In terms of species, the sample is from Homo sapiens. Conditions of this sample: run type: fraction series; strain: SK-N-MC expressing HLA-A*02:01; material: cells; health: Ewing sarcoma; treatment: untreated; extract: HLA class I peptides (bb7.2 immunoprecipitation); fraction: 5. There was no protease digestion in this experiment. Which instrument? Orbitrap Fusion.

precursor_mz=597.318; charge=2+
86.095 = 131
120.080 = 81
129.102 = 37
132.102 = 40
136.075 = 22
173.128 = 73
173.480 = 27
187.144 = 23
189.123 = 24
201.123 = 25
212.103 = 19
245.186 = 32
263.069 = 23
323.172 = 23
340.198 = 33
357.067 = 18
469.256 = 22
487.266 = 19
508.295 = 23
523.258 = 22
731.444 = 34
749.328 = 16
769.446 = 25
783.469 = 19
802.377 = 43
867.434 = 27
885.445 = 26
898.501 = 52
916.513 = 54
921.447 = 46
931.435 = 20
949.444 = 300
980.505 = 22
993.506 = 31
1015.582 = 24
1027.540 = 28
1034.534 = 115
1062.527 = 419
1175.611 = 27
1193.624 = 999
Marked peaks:
ion	m/z
y1 +L	132.102
y2 +L	245.186
y6	731.444
y8 +M(+15.99)D	993.506
b2 +SL	201.123
b7	802.377
b8 +F	949.444
b9 +L	1062.527
b8-CH4SO	885.445
b8-H2O	931.435
b9-NH3(2+)	523.258
a2	173.128
a8	921.447
a9	1034.534
parent	1193.624
internal PN	212.103
internal M(+15.99)D	263.069
internal PNK	340.198
internal PNKF	487.266
imm(L/I)	86.095
imm(F)	120.080
Leading candidate: SLM(+15.99)DPNKFLL (confidence 0.99)
Bonds covered: 5 of 9
Protein match: E3 ubiquitin-protein ligase UBR1 (UBR1, Q8IWV7)
Species: Homo sapiens